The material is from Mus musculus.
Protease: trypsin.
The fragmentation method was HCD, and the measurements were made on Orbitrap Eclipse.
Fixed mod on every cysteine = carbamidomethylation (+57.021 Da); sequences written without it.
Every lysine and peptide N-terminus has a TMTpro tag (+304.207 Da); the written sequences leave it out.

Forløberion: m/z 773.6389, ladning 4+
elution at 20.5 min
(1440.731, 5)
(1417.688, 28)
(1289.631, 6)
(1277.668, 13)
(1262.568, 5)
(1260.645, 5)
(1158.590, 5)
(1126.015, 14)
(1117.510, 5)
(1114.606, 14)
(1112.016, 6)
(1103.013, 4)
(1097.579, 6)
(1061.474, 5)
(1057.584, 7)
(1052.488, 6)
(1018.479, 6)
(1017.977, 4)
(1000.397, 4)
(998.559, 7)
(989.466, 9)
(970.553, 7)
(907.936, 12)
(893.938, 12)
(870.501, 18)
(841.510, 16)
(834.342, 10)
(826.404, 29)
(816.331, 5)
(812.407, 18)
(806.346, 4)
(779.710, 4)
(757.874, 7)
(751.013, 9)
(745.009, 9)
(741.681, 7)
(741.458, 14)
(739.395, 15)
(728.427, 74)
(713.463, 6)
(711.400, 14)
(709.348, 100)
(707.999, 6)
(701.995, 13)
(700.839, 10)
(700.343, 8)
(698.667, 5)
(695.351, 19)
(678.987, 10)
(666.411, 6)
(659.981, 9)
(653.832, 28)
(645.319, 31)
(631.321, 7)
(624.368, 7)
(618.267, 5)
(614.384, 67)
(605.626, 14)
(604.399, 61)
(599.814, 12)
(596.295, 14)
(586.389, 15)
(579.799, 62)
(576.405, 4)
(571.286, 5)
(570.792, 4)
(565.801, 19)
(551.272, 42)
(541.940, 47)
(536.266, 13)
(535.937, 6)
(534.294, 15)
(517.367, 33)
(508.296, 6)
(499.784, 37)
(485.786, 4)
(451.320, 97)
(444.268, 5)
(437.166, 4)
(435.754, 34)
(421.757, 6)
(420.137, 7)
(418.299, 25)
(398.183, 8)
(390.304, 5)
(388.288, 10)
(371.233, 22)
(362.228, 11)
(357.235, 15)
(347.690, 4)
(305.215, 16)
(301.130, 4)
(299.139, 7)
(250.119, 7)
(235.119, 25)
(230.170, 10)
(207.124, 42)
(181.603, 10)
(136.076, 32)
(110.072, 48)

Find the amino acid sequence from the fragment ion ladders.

The precursor ion (m/z 773.6389, charge 4+) has a neutral mass of 3090.526 Da.

y series, reading in from the C-terminus, initial value water plus a proton (19.018):
y1 451.320: +432.302 = K(+304.21)
y2 614.384: +163.064 = Y
y3 728.427: +114.043 = N
y4 841.510: +113.083 = L/I
y5 970.553: +129.043 = E
y6 1057.584: +87.031 = S
y7 1114.606: +57.022 = G
y8 1277.668: +163.062 = Y
y9 1440.731: +163.063 = Y
Difference between MH+ and the last y ion: 1650.80 = a stretch of undetermined residues

b ladder (N-terminus first), start = proton (1.007):
b1 418.299: +417.292 = L/I with the terminal +304.21
b2 517.367: +99.068 = V
b3 604.399: +87.032 = S
b4 741.458: +137.059 = H
b5 870.501: +129.043 = E
b6 998.559: +128.058 = Q
b7 1158.590: +160.031 = C(+57.02)
b8 1289.631: +131.041 = M
b9 1417.688: +128.057 = Q

Across the two ladders, b 1417.688 to the complement of y 1440.731: 234.12 = a gap that fits H + P (order open)

Putting the steps together: LVSHEQCMQ<gap 234.12>YYGSELNYK. This is not a full sequence. Each L may be isoleucine.

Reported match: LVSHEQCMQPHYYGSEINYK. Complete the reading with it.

234.12 Da is PH, whose residues add up to 234.112.
Its calculated mass is 3090.519 Da, and the precursor gives 3090.526.

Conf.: confident, 99%
Ion assignments: 451.320 is y1+ | 614.384 is y2+ | 728.427 is y3+ | 841.510 is y4+ | 970.553 is y5+ | 1057.584 is y6+ | 1114.606 is y7+ | 1277.668 is y8+ | 1440.731 is y9+ | 698.667 is y14+++ | 418.299 is b1+ | 517.367 is b2+ | 604.399 is b3+ | 741.458 is b4+ | 371.233 is b4++ | 870.501 is b5+ | 435.754 is b5++ | 998.559 is b6+ | 499.784 is b6++ | 1158.590 is b7+ | 579.799 is b7++ | 1289.631 is b8+ | 645.319 is b8++ | 1417.688 is b9+ | 709.348 is b9++ | 757.874 is b10++ | 826.404 is b11++ | 551.272 is b11+++ | 907.936 is b12++ | 605.626 is b12+++ | 989.466 is b13++ | 659.981 is b13+++ | 1017.977 is b14++ | 678.987 is b14+++ | 707.999 is b15+++ | 1126.015 is b16++ | 751.013 is b16+++ | 711.400 is y3-NH3+ | 1097.579 is y7-NH3+ | 1260.645 is y8-NH3+ | 1103.013 is y15-NH3++ | 586.389 is b3-H2O+ | 362.228 is b4-H2O++ | 570.792 is b7-H2O++ | 571.286 is b7-NH3++ | 700.343 is b9-H2O++ | 700.839 is b9-NH3++ | 1052.488 is b15-H2O++ | 1117.510 is b16-NH3++ | 390.304 is a1+ | 576.405 is a3+ | 713.463 is a4+ | 207.124 is int(PH-CO) | 235.119 is int(PH) | 301.130 is int(HY) | 398.183 is int(PHY) | 420.137 is int(QCM) | 437.166 is int(YGSE) | 618.267 is int(PHYYG) | 110.072 is imm H | 136.076 is imm Y | 305.215 is cleaved tag | 1018.479 is b14++ isotope